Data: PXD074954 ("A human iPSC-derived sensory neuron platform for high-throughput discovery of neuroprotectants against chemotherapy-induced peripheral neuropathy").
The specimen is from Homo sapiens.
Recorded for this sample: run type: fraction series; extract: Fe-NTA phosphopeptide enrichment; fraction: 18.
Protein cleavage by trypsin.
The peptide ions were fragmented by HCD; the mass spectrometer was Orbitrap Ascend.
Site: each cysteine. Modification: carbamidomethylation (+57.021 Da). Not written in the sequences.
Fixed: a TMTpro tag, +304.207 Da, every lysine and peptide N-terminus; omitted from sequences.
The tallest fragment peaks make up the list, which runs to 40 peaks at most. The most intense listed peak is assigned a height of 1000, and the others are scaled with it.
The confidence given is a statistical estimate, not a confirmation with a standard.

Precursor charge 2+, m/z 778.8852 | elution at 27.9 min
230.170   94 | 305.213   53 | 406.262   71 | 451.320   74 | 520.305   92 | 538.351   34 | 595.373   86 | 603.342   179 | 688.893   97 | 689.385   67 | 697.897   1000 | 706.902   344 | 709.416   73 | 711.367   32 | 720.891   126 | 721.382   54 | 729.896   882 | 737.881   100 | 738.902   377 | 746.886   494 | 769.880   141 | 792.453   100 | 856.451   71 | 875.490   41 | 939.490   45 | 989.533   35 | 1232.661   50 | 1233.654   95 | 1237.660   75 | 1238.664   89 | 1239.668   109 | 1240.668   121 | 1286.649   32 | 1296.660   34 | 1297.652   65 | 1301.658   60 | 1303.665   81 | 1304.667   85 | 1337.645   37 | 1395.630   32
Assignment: TNT[+79.9663]M[+15.9949]NGSK
ID confidence: high, 99%
Next best: none in contention
Modifications: phosphorylation on T3 and oxidation on M4
Theoretical neutral mass: 1555.7563 Da
Precursor mass error: -0.3 ppm
Matched intensity: 42%
Source protein: Protein enabled homolog (ENAH, Q8N8S7)
Protein's organism: Homo sapiens
Measured neutral mass: 1555.756 Da
Order not fixed by the main ion series: none
Labelled peaks: cleaved tag 305.213, b1 406.262, y1 451.320, b2 520.305, y2 538.351, y3 595.373, b3-H3PO4 603.342, y4 709.416, parent-H3PO4(2+) 729.896, parent-CH4SO(2+) 746.886, parent-H2O(2+) 769.880, y5-CH4SO 792.453, y5 856.451, y6-H3PO4 939.490